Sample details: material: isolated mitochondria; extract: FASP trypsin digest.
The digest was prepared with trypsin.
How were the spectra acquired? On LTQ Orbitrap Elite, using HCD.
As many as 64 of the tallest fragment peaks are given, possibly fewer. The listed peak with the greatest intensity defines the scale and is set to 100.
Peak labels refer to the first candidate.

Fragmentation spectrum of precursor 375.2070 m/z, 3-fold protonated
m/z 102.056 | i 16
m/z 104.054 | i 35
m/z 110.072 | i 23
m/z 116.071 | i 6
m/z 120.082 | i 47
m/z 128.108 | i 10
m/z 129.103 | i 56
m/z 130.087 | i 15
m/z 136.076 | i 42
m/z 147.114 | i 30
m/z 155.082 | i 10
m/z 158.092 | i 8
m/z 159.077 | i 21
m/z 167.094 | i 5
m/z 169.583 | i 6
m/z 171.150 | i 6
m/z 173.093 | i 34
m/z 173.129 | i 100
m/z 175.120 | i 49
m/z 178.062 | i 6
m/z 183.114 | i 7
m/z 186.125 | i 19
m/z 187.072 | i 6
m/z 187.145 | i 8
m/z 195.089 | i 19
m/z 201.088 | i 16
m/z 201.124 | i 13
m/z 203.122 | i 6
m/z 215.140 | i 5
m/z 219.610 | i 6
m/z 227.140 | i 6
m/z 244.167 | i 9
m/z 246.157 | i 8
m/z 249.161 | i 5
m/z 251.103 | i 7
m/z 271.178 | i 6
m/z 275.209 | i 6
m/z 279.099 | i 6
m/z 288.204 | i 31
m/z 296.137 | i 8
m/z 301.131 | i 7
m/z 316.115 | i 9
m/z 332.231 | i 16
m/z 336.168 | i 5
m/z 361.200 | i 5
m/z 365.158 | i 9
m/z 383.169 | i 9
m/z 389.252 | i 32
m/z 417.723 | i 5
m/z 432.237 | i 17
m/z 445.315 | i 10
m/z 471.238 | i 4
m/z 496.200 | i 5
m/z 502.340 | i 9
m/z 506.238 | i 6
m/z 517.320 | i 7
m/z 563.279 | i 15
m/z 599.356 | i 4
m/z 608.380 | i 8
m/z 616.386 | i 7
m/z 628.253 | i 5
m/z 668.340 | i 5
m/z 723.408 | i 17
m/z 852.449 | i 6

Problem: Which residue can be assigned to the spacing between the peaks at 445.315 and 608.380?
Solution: For a gap of 163.065, the match is tyrosine (Y), with residue mass 163.063.

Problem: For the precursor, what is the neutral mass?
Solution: Take the m/z, subtract 1.00728, multiply what remains by 3, and you get 1122.599 Da.

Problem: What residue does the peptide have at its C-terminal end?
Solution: Lysine, symbol K.

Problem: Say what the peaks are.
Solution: 147.114 y1; 275.209 y2; 332.231 y3; 445.315 y4; 608.380 y5; 723.408 y6; 852.449 y7; 201.124 b2; 129.103 y1-18; 130.087 y1-17; 417.723 y7-18^2; 183.114 b2-18; 173.129 a2; 244.167 a3; 316.115 int(AED); 102.056 imm E; 136.076 imm Y

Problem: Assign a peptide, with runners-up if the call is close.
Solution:
1. SIAEDYLGKK | 99%

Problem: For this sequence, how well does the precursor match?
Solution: Calc. m/z 375.2046, error +6.3 ppm.

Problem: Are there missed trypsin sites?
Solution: Total missed: 1 (after K9).

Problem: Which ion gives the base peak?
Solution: The peak at m/z 173.129 belongs to a2, i.e. the first 2 residues (SI), charge 1+, minus CO.